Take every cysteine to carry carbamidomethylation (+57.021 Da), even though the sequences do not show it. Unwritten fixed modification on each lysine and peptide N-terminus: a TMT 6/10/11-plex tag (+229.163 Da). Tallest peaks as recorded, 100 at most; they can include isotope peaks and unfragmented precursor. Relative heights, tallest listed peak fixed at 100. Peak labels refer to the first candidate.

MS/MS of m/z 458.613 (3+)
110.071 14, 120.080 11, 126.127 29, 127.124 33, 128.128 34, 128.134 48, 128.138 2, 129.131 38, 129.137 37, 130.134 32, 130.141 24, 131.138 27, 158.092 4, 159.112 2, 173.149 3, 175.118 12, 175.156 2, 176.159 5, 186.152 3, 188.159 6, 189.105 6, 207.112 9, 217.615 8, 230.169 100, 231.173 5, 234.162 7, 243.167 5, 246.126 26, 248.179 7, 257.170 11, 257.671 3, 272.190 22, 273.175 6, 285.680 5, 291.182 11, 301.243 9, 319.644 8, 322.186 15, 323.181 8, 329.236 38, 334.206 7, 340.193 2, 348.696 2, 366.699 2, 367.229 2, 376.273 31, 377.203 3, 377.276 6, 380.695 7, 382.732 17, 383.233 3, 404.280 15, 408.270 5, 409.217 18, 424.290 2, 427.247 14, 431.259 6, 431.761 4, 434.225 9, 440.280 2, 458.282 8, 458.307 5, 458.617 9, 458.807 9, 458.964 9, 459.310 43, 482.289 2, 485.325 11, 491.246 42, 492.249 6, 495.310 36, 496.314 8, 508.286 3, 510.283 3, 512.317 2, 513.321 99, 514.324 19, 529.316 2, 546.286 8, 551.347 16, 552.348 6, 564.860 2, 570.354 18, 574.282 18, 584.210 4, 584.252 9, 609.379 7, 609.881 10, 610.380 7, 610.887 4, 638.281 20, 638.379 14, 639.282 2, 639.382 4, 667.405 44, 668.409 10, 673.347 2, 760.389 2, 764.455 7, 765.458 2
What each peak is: 110.071 (immonium H), 126.127 (reporter), 127.124 (reporter), 128.128 (reporter), 128.134 (reporter), 128.138 (reporter), 129.131 (reporter), 129.137 (reporter), 130.134 (reporter), 130.141 (reporter), 131.138 (reporter), 230.169 (intact tag), 231.173 (intact tag isotope), 257.170 (y2++), 257.671 (y2++ isotope), 285.680 (y3++), 301.243 (a1+), 329.236 (b1+), 334.206 (y4++), 376.273 (y1+), 377.276 (y1+ isotope), 382.732 (y5++), 383.233 (y5++ isotope), 431.259 (y6++), 431.761 (y6++ isotope), 485.325 (a3+), 495.310 (b3-H2O+), 496.314 (b3-H2O+ isotope), 513.321 (b3+), 514.324 (b3+ isotope), 570.354 (y3+), 667.405 (y4+), 668.409 (y4+ isotope), 764.455 (y5+), 765.458 (y5+ isotope)
Best candidate: VPSPPPGHK (99%)
PTMs: only the fixed ones
Molecular formula: C58[13C]8H106N14[15N]2O15
Monoisotopic mass: 1372.8233 Da
Share of listed intensity explained: 60%
From protein: DNA topoisomerase 1 (Top1, Q04750)
Protein positions: 394-402
Taxon: Mus musculus

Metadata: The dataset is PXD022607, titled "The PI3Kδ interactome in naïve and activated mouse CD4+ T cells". The sample comes from Mus musculus. Conditions of this sample: material: CD4+ T cell blasts; extract: streptavidin affinity purification; mixed: p110δ-AviTag vs control pull-down, unstimulated vs TCR-stimulated. For digestion, trypsin was used. The instrument in this experiment was Q Exactive Plus; ions were fragmented by HCD.